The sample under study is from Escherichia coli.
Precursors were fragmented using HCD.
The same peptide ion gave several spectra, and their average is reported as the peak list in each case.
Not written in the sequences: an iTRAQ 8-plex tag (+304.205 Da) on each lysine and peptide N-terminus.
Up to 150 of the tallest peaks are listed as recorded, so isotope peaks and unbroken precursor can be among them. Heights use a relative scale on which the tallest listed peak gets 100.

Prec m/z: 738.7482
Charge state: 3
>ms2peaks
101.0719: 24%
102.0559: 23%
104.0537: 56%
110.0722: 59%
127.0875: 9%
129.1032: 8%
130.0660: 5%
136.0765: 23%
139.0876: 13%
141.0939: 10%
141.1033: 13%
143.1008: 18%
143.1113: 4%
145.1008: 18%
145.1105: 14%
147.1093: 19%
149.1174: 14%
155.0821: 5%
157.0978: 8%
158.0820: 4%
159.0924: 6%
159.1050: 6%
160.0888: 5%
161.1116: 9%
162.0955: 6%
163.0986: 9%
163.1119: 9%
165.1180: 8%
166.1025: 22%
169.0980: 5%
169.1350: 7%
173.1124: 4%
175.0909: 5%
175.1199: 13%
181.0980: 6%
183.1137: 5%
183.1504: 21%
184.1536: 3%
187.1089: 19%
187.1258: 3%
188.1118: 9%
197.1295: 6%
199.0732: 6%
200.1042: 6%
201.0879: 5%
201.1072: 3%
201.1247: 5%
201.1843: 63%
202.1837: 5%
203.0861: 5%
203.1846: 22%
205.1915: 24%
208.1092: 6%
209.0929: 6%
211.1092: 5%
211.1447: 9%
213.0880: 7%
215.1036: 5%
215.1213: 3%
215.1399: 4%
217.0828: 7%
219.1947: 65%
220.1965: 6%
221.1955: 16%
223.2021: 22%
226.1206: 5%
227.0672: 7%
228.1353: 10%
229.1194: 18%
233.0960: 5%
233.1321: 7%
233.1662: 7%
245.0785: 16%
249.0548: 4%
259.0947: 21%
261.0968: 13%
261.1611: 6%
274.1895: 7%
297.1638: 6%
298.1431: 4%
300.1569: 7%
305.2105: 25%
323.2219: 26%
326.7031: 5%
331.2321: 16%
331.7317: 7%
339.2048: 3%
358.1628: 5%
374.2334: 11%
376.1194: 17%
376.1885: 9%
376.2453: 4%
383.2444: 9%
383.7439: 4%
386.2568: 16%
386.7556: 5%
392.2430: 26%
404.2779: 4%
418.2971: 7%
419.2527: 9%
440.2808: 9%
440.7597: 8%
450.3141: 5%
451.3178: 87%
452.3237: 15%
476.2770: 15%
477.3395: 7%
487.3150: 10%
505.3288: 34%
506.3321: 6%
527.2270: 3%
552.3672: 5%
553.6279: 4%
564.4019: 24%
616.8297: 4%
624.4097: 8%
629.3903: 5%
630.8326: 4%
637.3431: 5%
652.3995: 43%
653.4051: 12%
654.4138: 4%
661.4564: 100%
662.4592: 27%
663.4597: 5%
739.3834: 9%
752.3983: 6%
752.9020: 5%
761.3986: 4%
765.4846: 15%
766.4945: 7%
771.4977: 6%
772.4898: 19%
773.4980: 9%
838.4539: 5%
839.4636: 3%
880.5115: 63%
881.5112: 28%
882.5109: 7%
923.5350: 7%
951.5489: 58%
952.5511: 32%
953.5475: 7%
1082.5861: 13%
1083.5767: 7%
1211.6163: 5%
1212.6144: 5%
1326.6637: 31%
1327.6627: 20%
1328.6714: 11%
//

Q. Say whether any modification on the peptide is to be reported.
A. No, there is none to report.

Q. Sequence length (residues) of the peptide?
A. The peptide has 14 residues.

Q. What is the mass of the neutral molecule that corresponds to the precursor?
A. By the relation M = (m/z − 1.00728) × 3, M is 2213.223 Da.

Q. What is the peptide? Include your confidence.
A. SLFLDAMEDVQPLK, 99%

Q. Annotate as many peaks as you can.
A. 101.07 [Imm-Q], 102.06 [Imm-E], 104.05 [Imm-M], 274.19 [y2-NH3++], 300.16 [int(LDA)], 305.21 [whole tag], 331.23 [y3++], 331.73 [y3++ 13C], 339.20 [int(QPL)], 376.12 [int(MED)], 376.19 [int(FLD)], 392.24 [b1], 451.32 [y1], 452.32 [y1 13C], 477.34 [a2], 487.32 [b2-H2O], 505.33 [b2], 506.33 [b2 13C], 564.40 [y2], 624.41 [a3], 652.40 [b3], 653.41 [b3 13C], 654.41 [b3 13C2], 661.46 [y3], 662.46 [y3 13C], 663.46 [y3 13C2], 765.48 [b4], 766.49 [b4 13C], 771.50 [y4-H2O], 772.49 [y4-NH3], 773.50 [y4-NH3 13C], 880.51 [b5], 881.51 [b5 13C], 882.51 [b5 13C2], 951.55 [b6], 952.55 [b6 13C], 953.55 [b6 13C2], 1082.59 [b7], 1083.58 [b7 13C], 1211.62 [b8], 1212.61 [b8 13C], 1326.66 [b9], 1327.66 [b9 13C], 1328.67 [b9 13C2]

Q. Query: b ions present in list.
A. b1, b2, b3, b4, b5, b6, b7, b8 and b9.

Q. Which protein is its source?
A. Probable DNA endonuclease SmrA (smrA, P76053), residues 7 to 20.

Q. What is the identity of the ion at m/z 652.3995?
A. m/z 652.3995 = b3; the first 3 residues (SLF), charge 1+.

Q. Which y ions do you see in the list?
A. y1, y2 and y3.